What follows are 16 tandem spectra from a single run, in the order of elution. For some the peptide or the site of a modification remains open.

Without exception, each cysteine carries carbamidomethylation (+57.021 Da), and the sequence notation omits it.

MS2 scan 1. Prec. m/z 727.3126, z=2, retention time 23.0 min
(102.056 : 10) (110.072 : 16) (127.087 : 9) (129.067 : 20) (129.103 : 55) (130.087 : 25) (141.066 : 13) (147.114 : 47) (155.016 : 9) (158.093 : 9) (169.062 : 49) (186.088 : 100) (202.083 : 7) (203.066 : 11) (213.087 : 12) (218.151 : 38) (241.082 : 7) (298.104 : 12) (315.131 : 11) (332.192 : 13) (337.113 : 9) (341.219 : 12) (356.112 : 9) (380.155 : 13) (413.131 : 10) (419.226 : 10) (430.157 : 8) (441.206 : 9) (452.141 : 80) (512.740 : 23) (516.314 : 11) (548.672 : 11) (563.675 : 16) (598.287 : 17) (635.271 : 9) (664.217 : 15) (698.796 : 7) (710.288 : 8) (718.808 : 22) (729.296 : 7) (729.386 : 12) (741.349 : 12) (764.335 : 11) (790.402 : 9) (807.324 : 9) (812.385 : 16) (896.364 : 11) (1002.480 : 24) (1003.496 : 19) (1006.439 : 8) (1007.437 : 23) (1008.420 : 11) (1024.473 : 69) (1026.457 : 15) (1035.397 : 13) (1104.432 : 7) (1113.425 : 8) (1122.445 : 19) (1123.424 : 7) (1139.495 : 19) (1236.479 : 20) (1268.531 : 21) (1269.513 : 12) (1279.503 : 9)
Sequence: GQEDPDASAAASNAK with a sodium ion in place of a proton (+21.982 Da); the site is not settled
Assignment confidence: 0.90
Organism: Candida albicans
Peaks accounted for: {"y1": 147.114, "y2": 218.151, "y3": 332.192, "y4": 419.226, "y9": 790.402, "y11": 1024.473, "y11++": 512.740, "y12": 1139.495, "y13": 1268.531, "y14++": 698.796, "b2": 186.088, "b3": 315.131, "b4": 430.157, "b6": 664.217, "b11": 1035.397, "b12": 1122.445, "b13": 1236.479, "y1-H2O": 129.103, "y1-NH3": 130.087, "y11-H2O": 1006.439, "y11-NH3": 1007.437, "b2-NH3": 169.062, "b3-NH3": 298.104, "b4-NH3": 413.131, "b12-H2O": 1104.432, "a2": 158.093, "parent-NH3++": 718.808, "int(SN)": 202.083, "int(DP)": 213.087, "E immonium": 102.056}

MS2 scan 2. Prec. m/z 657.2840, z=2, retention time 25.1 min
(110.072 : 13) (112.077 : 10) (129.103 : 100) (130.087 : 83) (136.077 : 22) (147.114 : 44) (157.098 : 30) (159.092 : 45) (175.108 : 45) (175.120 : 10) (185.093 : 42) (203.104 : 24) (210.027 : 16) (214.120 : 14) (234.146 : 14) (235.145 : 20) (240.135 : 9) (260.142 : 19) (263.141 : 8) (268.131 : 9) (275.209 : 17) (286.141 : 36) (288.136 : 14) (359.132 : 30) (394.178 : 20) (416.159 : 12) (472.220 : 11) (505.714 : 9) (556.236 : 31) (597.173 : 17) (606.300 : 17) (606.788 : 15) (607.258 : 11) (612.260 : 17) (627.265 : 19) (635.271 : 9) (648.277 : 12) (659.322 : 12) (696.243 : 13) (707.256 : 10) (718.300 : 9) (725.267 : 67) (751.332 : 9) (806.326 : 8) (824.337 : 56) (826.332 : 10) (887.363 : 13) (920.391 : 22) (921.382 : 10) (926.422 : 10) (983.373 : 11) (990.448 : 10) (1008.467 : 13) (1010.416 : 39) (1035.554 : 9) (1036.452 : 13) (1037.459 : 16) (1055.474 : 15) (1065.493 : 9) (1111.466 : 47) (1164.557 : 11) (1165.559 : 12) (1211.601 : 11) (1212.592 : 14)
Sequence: TTTWVGHDCSK with a sodium ion in place of a proton (+21.982 Da) (unlocalised)
Assignment confidence: 0.90
Organism: Candida albicans
Peaks accounted for: {"y1": 147.114, "y2": 234.146, "y3": 394.178, "y6": 725.267, "y7": 824.337, "y8": 1010.416, "y8++": 505.714, "y9": 1111.466, "y9++": 556.236, "b2": 203.104, "b8": 920.391, "y1-H2O": 129.103, "y1-NH3": 130.087, "y6-H2O": 707.256, "y7-H2O": 806.326, "b2-H2O": 185.093, "b3-H2O": 286.141, "b4-H2O": 472.220, "a2": 175.108, "parent-H2O++": 648.277, "int(VG)": 157.098, "int(TW-CO)": 260.142, "int(TW)": 288.136, "H immonium": 110.072, "W immonium": 159.092}

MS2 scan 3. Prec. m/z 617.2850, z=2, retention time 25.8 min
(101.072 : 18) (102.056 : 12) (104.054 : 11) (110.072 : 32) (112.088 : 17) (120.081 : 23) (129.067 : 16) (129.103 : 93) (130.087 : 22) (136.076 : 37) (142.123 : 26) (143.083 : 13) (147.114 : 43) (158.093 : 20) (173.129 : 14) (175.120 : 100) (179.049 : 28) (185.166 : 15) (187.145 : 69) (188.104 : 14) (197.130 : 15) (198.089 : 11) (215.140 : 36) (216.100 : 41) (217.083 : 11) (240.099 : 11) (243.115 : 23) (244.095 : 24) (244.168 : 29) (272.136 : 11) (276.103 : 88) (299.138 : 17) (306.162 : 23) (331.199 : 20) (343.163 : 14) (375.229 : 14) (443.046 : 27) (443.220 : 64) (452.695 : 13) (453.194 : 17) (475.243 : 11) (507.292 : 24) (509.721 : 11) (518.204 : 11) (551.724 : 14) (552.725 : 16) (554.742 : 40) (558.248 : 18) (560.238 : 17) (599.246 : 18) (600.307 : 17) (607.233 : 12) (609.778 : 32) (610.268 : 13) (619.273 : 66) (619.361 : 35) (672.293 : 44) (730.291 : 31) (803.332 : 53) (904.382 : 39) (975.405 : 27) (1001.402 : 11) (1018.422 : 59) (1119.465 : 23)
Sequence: ITNTMNDHMR with an M+1 precursor
Assignment confidence: 0.99
Formula: C48H81N17O17S2
Organism: Candida albicans
Peaks accounted for: {"y1": 175.120, "y2": 306.162, "y3": 443.220, "y4": 558.248, "y5": 672.293, "y6": 803.332, "y7": 904.382, "y7++": 452.695, "y8": 1018.422, "y8++": 509.721, "y9": 1119.465, "y9++": 560.238, "b2": 215.140, "y1-NH3": 158.093, "y8-NH3": 1001.402, "y9-NH3++": 551.724, "b2-H2O": 197.130, "a2": 187.145, "M immonium": 104.054, "H immonium": 110.072, "R-NH3 immonium": 112.088, "y7++ iso1": 453.194}

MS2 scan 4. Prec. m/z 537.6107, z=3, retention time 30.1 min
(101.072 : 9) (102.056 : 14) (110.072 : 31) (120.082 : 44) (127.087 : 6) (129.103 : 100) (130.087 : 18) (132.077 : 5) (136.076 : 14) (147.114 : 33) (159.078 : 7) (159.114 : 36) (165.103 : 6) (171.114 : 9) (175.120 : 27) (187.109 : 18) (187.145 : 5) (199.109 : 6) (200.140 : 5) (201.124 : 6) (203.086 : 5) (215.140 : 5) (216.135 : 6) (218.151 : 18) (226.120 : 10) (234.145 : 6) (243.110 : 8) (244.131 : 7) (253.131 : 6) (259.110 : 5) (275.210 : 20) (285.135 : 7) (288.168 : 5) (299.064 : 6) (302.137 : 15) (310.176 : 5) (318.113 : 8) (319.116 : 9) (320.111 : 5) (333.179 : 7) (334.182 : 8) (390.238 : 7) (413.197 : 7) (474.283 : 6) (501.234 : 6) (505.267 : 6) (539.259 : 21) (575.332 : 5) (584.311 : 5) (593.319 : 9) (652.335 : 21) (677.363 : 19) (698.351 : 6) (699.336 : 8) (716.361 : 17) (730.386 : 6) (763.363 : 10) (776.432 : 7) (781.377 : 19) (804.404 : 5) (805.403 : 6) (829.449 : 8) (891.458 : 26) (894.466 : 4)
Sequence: KSPTTSNIEFDDKK with an M+1 precursor
Assignment confidence: 0.99
Formula: C69H112N18O26
Organism: Candida albicans
Peaks accounted for: {"y1": 147.114, "y2": 275.210, "y3": 390.238, "y4": 505.267, "y5": 652.335, "y6": 781.377, "y7": 894.466, "b2": 216.135, "b7": 716.361, "b8": 829.449, "y1-H2O": 129.103, "y1-NH3": 130.087, "y3-NH3++": 187.109, "y4-H2O++": 244.131, "y6-H2O": 763.363, "b2-NH3": 199.109, "b6-H2O": 584.311, "b7-H2O": 698.351, "b7-NH3": 699.336, "int(PTTSN)": 501.234, "E immonium": 102.056, "F immonium": 120.082}

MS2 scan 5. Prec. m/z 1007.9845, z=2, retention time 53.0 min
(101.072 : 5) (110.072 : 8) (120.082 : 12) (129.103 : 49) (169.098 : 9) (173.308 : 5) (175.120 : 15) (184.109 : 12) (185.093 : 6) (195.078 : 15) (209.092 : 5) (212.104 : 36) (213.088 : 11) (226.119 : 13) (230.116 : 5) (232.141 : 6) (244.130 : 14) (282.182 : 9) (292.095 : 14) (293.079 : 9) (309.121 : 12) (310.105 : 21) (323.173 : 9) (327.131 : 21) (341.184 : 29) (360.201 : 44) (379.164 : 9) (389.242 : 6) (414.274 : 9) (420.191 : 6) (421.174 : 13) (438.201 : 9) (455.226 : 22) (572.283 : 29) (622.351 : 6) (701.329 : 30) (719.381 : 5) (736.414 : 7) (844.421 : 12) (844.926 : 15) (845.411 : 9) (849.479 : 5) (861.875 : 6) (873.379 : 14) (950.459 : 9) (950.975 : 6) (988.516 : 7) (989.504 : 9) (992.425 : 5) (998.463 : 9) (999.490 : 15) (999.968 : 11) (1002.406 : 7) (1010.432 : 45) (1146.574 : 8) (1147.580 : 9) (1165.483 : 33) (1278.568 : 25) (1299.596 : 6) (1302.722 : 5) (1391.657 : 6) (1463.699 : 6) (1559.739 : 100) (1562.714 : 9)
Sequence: NPDKPAIIYEGDEPDQGR with an M+1 precursor
Assignment confidence: 0.99
Formula: C86H132N24O32
Peaks accounted for: {"y1": 175.120, "y2": 232.141, "y3": 360.201, "y5": 572.283, "y6": 701.329, "y8": 873.379, "y9": 1002.406, "y10": 1165.483, "y11": 1278.568, "y12": 1391.657, "y14": 1559.739, "y15++": 844.421, "y17++": 950.459, "b2": 212.104, "b3": 327.131, "b4": 455.226, "b7": 736.414, "b8": 849.479, "b2-NH3": 195.078, "b3-H2O": 309.121, "b3-NH3": 310.105, "b4-NH3": 438.201, "b7-NH3": 719.381, "a2": 184.109, "parent-H2O++": 998.463, "int(PA)": 169.098, "int(PD-CO)": 185.093, "int(PD)": 213.088, "int(DK)": 244.130, "int(PAI)": 282.182, "int(PDK)": 341.184, "Q immonium": 101.072, "y15++ iso1": 844.926}

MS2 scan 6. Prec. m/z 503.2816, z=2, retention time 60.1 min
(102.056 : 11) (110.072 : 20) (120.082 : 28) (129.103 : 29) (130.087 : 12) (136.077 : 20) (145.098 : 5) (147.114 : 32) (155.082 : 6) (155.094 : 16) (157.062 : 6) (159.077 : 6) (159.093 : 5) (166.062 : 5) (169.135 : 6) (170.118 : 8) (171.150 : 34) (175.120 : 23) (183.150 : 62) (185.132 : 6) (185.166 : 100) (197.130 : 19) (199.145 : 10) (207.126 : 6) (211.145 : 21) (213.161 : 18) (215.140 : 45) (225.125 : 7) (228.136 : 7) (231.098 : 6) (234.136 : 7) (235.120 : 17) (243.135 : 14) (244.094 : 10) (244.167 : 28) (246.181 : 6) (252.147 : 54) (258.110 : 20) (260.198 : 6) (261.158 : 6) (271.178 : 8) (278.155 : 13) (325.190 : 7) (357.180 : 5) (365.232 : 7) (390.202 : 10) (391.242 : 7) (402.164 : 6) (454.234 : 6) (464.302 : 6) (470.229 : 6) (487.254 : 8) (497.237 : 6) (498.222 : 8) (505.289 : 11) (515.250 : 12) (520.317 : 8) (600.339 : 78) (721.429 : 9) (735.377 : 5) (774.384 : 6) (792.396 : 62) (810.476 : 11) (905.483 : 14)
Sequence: VLGTENLMK with an M+1 precursor
Assignment confidence: 0.99
Formula: C43H77N11O14S
Organism: Candida albicans
Peaks accounted for: {"y1": 147.114, "y2": 278.155, "y3": 391.242, "y4": 505.289, "y6": 735.377, "y7": 792.396, "y8": 905.483, "b2": 213.161, "y1-H2O": 129.103, "y1-NH3": 130.087, "y7-H2O": 774.384, "a2": 185.166, "int(ENL)": 357.180, "int(GTEN)": 402.164, "E immonium": 102.056}

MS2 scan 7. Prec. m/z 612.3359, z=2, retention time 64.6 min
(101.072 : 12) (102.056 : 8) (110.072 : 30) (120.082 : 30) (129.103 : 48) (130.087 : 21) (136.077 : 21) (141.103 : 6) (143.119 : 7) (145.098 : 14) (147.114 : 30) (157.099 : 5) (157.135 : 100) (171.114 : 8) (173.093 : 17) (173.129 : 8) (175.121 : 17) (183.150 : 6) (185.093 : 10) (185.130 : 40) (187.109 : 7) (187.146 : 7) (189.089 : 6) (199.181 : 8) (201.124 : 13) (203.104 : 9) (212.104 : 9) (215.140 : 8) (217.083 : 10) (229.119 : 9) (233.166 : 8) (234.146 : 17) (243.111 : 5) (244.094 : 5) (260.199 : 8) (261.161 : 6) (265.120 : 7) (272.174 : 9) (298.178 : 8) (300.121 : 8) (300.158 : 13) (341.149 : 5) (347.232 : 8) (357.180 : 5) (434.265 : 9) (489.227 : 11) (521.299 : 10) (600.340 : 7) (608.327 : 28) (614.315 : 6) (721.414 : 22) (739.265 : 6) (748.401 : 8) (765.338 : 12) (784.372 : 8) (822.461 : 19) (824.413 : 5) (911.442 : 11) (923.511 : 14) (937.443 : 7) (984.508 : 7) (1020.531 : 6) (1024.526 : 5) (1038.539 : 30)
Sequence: ALDTTLSSSLSK with an M+1 precursor
Assignment confidence: 0.99
Formula: C51H91N13O21
Organism: Candida albicans
Peaks accounted for: {"y1": 147.114, "y2": 234.146, "y3": 347.232, "y4": 434.265, "y5": 521.299, "y6": 608.327, "y7": 721.414, "y8": 822.461, "y9": 923.511, "y10": 1038.539, "b2": 185.130, "b3": 300.158, "y1-H2O": 129.103, "y1-NH3": 130.087, "y10-H2O": 1020.531, "a2": 157.135, "int(LS-CO)": 173.129, "int(TT-H2O)": 185.093, "int(TL-CO)": 187.146, "int(DT-CO)": 189.089, "int(LS)": 201.124, "int(TT)": 203.104, "int(TL)": 215.140, "int(DT)": 217.083, "int(LD)": 229.119}

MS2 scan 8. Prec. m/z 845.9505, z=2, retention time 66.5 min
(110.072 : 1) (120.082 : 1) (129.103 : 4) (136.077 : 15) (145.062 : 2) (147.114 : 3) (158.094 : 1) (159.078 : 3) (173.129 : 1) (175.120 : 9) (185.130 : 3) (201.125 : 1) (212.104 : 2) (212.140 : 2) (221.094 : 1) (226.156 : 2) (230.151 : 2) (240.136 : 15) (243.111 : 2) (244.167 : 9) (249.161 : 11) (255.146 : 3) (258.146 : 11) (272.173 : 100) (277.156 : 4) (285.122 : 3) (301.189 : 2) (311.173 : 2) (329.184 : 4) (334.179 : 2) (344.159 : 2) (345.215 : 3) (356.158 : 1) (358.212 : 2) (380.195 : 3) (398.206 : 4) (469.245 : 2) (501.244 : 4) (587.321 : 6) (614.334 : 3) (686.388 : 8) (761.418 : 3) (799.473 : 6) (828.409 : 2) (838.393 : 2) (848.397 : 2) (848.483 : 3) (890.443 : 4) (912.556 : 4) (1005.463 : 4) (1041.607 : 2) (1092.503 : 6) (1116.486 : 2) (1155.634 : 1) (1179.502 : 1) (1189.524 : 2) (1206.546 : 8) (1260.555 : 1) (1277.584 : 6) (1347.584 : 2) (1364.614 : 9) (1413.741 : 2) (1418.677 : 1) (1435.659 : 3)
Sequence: LYGSNNELIVNQTPK with an M+1 precursor
Assignment confidence: 0.99
Formula: C74H120N20O25
Organism: Candida albicans
Peaks accounted for: {"y1": 147.114, "y2": 244.167, "y3": 345.215, "y5": 587.321, "y6": 686.388, "y7": 799.473, "y8": 912.556, "y9": 1041.607, "y10": 1155.634, "y13": 1413.741, "b2": 277.156, "b3": 334.179, "y1-H2O": 129.103, "y2-H2O": 226.156, "a2": 249.161, "int(NQT)": 344.159, "Y immonium": 136.077}

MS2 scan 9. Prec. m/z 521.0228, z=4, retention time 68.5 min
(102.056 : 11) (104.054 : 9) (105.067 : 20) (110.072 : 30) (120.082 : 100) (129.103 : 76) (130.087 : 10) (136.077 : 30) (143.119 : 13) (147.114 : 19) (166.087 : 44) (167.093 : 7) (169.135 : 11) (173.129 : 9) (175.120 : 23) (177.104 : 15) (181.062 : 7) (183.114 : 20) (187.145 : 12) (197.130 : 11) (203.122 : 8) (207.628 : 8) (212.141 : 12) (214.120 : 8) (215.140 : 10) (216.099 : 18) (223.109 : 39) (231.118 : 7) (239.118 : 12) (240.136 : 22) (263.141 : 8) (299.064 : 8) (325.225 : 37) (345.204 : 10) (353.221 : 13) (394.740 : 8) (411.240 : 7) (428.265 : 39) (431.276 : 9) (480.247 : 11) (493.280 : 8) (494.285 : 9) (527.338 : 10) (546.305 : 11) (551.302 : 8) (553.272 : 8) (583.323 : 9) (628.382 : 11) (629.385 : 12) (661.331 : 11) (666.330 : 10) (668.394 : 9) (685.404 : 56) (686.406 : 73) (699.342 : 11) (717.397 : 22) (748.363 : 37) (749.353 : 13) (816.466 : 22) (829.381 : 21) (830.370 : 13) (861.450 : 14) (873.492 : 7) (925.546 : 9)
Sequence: FKELSHAYEILSDDQKR with an M+2 precursor
Assignment confidence: 0.90
Formula: C92H143N25O30
Organism: Candida albicans
Peaks accounted for: {"y1": 175.120, "y3": 431.276, "y4": 546.305, "y5": 661.331, "y6": 748.363, "y7": 861.450, "b9++": 553.272, "y3-NH3++": 207.628, "E immonium": 102.056, "H immonium": 110.072, "F immonium": 120.082, "Y immonium": 136.077}

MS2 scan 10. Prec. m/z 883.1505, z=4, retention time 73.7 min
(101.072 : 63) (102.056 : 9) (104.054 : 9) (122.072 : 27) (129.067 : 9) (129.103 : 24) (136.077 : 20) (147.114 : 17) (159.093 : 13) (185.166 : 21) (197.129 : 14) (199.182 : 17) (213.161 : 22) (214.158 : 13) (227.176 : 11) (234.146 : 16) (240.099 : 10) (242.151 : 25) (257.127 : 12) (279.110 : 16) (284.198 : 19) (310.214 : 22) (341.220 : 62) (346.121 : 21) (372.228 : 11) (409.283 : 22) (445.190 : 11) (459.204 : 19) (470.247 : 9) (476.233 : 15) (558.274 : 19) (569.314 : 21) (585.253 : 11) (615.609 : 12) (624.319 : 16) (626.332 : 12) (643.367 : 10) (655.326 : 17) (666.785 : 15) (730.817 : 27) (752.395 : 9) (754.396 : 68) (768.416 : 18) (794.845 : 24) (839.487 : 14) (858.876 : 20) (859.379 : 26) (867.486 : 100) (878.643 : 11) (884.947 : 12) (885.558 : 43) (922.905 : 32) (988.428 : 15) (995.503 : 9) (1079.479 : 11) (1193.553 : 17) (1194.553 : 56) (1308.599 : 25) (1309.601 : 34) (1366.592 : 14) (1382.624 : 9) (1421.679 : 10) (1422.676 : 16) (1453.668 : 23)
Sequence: unknown

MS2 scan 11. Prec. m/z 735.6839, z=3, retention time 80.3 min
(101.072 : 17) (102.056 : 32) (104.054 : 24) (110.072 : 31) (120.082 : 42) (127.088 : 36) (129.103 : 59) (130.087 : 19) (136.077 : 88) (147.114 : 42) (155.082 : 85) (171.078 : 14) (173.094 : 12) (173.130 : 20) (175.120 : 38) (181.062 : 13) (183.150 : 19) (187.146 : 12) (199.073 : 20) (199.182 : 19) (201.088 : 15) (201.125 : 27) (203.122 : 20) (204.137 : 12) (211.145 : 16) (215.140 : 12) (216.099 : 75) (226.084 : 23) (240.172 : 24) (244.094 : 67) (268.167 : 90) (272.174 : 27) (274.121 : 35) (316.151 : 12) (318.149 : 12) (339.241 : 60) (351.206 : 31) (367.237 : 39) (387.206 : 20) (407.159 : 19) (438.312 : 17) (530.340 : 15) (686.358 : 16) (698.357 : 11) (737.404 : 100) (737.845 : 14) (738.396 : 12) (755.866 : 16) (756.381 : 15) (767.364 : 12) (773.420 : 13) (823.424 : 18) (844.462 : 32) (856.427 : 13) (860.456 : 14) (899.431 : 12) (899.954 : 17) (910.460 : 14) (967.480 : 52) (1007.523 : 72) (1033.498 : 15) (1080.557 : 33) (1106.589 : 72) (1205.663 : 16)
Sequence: NEYSSLDSDILGSHSNNVPR with an M+1 precursor
Assignment confidence: 0.99
Formula: C91H142N28O36
Organism: Candida albicans
Peaks accounted for: {"y1": 175.120, "y2": 272.174, "y6": 686.358, "y7": 823.424, "y8": 910.460, "y9": 967.480, "y10": 1080.557, "y13++": 698.357, "y14++": 755.866, "y17++": 899.431, "b2": 244.094, "b3": 407.159, "b2-H2O": 226.084, "a2": 216.099, "int(SLD)": 316.151, "E immonium": 102.056, "H immonium": 110.072, "Y immonium": 136.077}

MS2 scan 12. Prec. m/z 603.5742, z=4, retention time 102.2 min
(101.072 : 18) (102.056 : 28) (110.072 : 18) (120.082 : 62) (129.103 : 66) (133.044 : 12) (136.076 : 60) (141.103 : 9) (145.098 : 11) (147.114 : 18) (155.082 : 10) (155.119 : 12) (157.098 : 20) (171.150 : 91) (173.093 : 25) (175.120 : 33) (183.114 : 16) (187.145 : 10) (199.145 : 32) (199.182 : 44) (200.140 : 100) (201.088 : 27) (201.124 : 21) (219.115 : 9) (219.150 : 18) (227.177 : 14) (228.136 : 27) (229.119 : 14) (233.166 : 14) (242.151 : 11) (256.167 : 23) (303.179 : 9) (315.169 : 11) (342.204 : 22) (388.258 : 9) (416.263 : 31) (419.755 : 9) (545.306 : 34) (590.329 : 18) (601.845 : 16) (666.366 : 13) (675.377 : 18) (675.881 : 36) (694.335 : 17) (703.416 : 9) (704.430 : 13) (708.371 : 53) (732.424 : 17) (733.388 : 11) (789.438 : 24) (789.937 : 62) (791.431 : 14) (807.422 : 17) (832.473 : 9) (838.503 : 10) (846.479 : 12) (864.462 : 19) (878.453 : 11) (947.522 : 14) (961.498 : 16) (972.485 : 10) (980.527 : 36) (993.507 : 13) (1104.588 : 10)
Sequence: VVGVIDAEKHELQEGVYELQR
Assignment confidence: 0.99
Formula: C106H171N29O35
Organism: Candida albicans
Peptide ends: one end was not made by the enzyme
Peaks accounted for: {"y1": 175.120, "y2": 303.179, "y3": 416.263, "y4": 545.306, "y5": 708.371, "y7": 864.462, "y8": 993.507, "y16++": 972.485, "b2": 199.145, "b3": 256.167, "a2": 171.150, "Q immonium": 101.072, "E immonium": 102.056, "H immonium": 110.072, "Y immonium": 136.076}

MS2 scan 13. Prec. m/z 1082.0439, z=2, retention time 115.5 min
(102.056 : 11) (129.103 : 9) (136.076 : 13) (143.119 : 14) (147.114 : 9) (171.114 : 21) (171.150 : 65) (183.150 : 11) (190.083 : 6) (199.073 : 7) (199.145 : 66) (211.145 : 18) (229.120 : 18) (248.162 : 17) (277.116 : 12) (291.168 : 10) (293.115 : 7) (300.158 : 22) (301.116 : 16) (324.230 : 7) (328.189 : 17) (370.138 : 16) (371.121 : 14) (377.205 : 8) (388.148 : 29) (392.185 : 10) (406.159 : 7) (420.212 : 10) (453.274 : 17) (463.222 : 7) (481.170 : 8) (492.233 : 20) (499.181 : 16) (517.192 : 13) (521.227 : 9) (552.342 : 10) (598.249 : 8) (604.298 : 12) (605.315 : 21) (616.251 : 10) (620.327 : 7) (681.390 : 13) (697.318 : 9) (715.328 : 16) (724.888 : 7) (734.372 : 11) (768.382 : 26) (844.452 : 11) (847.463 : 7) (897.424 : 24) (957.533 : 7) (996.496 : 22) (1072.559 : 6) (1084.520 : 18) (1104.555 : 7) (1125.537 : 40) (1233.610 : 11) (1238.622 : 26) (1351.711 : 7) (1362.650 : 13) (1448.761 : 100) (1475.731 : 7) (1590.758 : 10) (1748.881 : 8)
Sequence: VVESN(deam)GQPLIEVEYLDETK
Assignment confidence: 0.95
Formula: C95H151N21O36
Organism: Candida albicans
Peaks accounted for: {"y1": 147.114, "y2": 248.162, "y3": 377.205, "y4": 492.233, "y5": 605.315, "y6": 768.382, "y7": 897.424, "y8": 996.496, "y9": 1125.537, "y10": 1238.622, "y11": 1351.711, "y12": 1448.761, "y12++": 724.888, "y15": 1748.881, "b2": 199.145, "b3": 328.189, "b7": 715.328, "y1-H2O": 129.103, "b7-H2O": 697.318, "a2": 171.150, "int(PL-CO)": 183.150, "int(PL)": 211.145, "int(VE)": 229.120, "int(EY)": 293.115, "int(N(deam)GQ)": 301.116, "int(PLI)": 324.230, "int(SN(deam)GQ)": 388.148, "int(VEY)": 392.185, "int(PLIE)": 453.274, "int(EVEY)": 521.227, "int(PLIEV)": 552.342, "int(PLIEVE)": 681.390, "E immonium": 102.056, "Y immonium": 136.076}

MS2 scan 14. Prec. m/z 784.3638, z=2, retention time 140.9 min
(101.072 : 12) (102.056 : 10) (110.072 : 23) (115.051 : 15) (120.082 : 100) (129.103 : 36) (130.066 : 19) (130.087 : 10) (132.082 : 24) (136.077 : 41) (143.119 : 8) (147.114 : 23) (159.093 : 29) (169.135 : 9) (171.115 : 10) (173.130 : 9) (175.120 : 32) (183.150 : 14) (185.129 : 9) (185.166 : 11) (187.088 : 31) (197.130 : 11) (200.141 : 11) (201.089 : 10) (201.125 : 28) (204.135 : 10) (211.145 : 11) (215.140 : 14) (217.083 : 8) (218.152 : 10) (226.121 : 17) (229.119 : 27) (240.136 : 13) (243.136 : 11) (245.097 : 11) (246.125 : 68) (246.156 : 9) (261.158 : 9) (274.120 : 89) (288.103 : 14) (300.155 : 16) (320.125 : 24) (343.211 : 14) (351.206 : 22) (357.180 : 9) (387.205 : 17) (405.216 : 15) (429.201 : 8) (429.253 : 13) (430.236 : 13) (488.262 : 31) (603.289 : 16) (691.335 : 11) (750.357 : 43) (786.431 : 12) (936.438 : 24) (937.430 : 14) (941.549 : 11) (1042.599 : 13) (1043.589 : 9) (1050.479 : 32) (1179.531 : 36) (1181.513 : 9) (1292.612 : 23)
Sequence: SWLENWFDNQAR with an M+2 precursor
Assignment confidence: 0.99
Formula: C71H96N20O21
Organism: Candida albicans
Peaks accounted for: {"y1": 175.120, "y2": 246.156, "y4": 488.262, "y5": 603.289, "y6": 750.357, "y7": 936.438, "y8": 1050.479, "y9": 1179.531, "y10": 1292.612, "b2": 274.120, "b3": 387.205, "a2": 246.125, "int(LE-CO)": 215.140, "int(LE)": 243.136, "int(LEN)": 357.180, "Q immonium": 101.072, "E immonium": 102.056, "F immonium": 120.082, "W immonium": 159.093}

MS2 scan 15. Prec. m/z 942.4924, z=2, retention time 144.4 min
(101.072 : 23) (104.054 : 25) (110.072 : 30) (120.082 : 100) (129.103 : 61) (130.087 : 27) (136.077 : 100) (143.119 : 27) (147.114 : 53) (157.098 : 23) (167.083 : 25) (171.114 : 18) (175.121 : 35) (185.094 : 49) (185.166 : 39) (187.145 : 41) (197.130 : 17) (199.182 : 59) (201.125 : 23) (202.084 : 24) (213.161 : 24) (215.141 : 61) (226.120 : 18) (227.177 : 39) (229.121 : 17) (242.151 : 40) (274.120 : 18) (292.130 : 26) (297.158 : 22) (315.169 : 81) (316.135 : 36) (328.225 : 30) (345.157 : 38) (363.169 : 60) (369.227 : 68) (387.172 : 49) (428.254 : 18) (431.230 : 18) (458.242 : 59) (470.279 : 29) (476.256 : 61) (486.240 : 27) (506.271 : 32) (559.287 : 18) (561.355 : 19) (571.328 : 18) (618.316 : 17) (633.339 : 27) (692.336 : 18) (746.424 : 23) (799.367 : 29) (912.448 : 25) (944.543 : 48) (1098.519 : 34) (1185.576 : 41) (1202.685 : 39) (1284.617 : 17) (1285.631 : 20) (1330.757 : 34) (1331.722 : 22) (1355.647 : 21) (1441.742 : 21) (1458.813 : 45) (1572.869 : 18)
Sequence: IVPSMAVSWLCYDTLK with an M+1 precursor
Assignment confidence: 0.90
Formula: C86H135N19O24S2
Organism: Candida albicans
Peaks accounted for: {"y1": 147.114, "y6": 799.367, "y7": 912.448, "y8": 1098.519, "y9": 1185.576, "y10": 1284.617, "y11": 1355.647, "b2": 213.161, "y1-H2O": 129.103, "y1-NH3": 130.087, "a2": 185.166, "M immonium": 104.054, "Y immonium": 136.077}

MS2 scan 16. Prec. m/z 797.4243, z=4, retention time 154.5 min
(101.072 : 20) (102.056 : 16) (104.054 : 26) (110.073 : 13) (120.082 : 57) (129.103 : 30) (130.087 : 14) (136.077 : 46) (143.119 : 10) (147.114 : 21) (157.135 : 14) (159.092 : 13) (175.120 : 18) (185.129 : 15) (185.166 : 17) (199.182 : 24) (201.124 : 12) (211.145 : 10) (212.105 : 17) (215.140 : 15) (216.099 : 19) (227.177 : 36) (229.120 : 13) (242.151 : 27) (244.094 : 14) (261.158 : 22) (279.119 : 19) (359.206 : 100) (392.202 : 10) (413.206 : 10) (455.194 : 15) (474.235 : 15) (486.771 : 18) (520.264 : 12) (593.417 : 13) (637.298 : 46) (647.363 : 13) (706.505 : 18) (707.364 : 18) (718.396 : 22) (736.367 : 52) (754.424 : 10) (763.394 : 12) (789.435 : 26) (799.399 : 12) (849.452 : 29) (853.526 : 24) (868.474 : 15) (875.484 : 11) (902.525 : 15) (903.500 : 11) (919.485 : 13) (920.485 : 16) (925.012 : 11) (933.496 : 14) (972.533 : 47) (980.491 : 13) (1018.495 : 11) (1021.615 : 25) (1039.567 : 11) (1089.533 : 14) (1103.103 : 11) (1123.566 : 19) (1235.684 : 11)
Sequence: KKPLSEAVPSLDANGIDLLDQMLVYDPSR with an M+2 precursor
Assignment confidence: 0.90
Formula: C140H230N36O46S
Organism: Candida albicans
Peaks accounted for: {"y1": 175.120, "y3": 359.206, "y4": 474.235, "y5": 637.298, "y6": 736.367, "y7": 849.452, "y8": 980.491, "b2++": 129.103, "b8": 853.526, "b15++": 754.424, "b17++": 868.474, "b18++": 925.012, "b21++": 1103.103, "int(PSLD)": 413.206, "Q immonium": 101.072, "E immonium": 102.056, "M immonium": 104.054, "Y immonium": 136.077}

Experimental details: Source organism: Candida albicans. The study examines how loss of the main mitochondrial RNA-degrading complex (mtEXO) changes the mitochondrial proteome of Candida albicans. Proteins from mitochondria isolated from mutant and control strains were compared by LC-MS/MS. Sample conditions: material: isolated mitochondria; extract: FASP trypsin digest. Digestion was done with trypsin. These are HCD spectra acquired on LTQ Orbitrap Elite.